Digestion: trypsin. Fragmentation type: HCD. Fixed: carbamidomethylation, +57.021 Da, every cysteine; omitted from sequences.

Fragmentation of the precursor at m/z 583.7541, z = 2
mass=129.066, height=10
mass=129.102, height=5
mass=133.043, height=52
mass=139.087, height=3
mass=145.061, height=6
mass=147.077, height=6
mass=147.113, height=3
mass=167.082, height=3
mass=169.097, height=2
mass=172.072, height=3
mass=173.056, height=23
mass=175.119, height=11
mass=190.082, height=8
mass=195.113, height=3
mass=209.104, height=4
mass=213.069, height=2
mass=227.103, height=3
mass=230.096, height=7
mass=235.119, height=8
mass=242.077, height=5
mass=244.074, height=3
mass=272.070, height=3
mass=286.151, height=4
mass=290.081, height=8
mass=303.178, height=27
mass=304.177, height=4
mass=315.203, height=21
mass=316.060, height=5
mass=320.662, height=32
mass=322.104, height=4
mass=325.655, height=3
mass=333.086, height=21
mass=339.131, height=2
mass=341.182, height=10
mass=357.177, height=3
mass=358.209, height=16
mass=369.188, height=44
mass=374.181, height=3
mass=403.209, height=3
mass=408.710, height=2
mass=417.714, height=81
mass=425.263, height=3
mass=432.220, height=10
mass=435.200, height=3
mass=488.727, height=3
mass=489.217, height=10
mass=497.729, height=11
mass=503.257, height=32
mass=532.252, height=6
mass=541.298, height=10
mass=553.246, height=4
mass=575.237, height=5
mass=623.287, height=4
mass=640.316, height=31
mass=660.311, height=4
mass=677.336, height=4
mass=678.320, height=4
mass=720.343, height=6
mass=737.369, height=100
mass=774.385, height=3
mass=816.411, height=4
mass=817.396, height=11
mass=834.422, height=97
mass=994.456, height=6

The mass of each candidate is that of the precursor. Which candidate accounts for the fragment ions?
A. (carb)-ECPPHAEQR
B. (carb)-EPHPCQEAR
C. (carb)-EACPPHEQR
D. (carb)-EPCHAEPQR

The answer is A. Looking at matched b and y ions, we get 14 for A, 5 for B, 6 for C and 7 for D.

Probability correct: 99%
Fragment assignments: imm(C(cam)) 133.04, a1 145.06, b1 173.06, y1 175.12, internal PP 195.11, internal HA 209.10, internal PH 235.12, y2-NH3 286.15, y2 303.18, y5^2 320.66, b2 333.09, y6^2 369.19, internal PPHA 403.21, y7-H2O^2 408.71, y7^2 417.71, y3 432.22, internal PHAE 435.20, y8-H2O^2 488.73, y8-NH3^2 489.22, y8^2 497.73, y4 503.26, internal PPHAE 532.25, prec-NH3^2 575.24, y5-NH3 623.29, y5 640.32, internal PPHAEQ 660.31, y6-NH3 720.34, y6 737.37, y7-H2O 816.41, y7-NH3 817.40, y7 834.42, y8 994.46